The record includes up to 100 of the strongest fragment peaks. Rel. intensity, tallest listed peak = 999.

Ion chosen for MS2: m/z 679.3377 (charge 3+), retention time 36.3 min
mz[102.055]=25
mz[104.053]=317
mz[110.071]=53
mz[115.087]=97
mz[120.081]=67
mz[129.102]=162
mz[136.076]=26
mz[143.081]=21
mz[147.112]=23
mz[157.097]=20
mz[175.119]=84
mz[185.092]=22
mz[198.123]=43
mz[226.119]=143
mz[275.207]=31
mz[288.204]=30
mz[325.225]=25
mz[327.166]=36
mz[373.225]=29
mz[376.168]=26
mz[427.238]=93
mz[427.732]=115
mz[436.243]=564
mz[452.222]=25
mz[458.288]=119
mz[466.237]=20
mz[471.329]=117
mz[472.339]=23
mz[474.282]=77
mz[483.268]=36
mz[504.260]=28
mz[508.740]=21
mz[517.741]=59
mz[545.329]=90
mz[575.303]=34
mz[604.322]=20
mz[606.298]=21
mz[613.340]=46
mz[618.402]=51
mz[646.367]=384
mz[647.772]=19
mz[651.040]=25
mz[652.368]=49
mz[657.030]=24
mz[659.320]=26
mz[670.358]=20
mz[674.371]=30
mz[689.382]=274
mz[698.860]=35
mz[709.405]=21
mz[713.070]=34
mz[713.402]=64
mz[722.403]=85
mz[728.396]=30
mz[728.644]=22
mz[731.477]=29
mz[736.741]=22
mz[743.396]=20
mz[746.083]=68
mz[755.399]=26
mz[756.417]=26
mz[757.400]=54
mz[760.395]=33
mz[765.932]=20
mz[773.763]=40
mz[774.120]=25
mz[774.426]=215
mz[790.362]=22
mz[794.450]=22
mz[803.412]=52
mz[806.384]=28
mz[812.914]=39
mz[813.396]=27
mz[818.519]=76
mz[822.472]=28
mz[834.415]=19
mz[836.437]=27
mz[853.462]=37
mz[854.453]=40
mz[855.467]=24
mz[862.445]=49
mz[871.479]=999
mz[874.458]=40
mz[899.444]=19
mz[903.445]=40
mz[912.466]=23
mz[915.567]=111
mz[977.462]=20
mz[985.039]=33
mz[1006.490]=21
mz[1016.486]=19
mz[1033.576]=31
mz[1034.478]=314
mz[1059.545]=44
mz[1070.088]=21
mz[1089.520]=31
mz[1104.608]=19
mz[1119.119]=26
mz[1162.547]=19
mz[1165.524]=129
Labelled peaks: y7 at 871.479, y7 2+ at 436.243, y5 at 646.367, M immonium at 104.053, b10 at 1034.478, y6 at 774.426, int. PQ at 226.119, b11 at 1165.524, y7-NH3 2+ at 427.732, y7-H2O 2+ at 427.238, y1 at 175.119, y3 at 474.282, F immonium at 120.081, b10 2+ at 517.741, y6-NH3 at 757.400, b7 at 803.412, y9 at 1059.545, int. PQ-CO at 198.123, y7-NH3 at 854.453, b8 at 874.458, y7-H2O at 853.462, int. PQT at 327.166, b5 at 575.303, y2 at 288.204, b6 at 674.371, int. PFK at 373.225, b4 at 504.260, y6-H2O at 756.417, b3 at 376.168, E immonium at 102.055, a10 at 1006.490, b10-H2O 2+ at 508.740, b9 at 977.462, y10 at 1162.547
Leading candidate: MPFKAVEACGMPQTAWLR
Reliability: 0.99
Modifications: none
Theoretical neutral mass: 2034.9842 Da
Error: +3.5 ppm
Intensity explained: 60%
Source protein: 4-alpha-glucanotransferase (Amuc_1621, B2ULZ7)
Protein positions: 555-572
Organism: Akkermansia muciniphila
Observed mass: 2034.991 Da
Order not fixed by the main ion series: M1-F3, T14-A15
Another precursor seems to contribute: AAPPAHRVQLYLQLGGLHGLDVATPSLFPVKK [z=5] - b2 at 143.081, y1 at 147.112, y2 at 275.207, y4 at 471.329, y5 at 618.402, y6 at 731.477, y7 at 818.519, y8 at 915.567

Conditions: Origin (species): Akkermansia muciniphila ATCC BAA-835. Sample conditions: strain: MucT (ATCC BAA-835); material: cells; medium: basal medium; treatment: vehicle control; time: 21 h. Proteolysis: trypsin. Instrument: Orbitrap Exploris 480; fragmentation: HCD.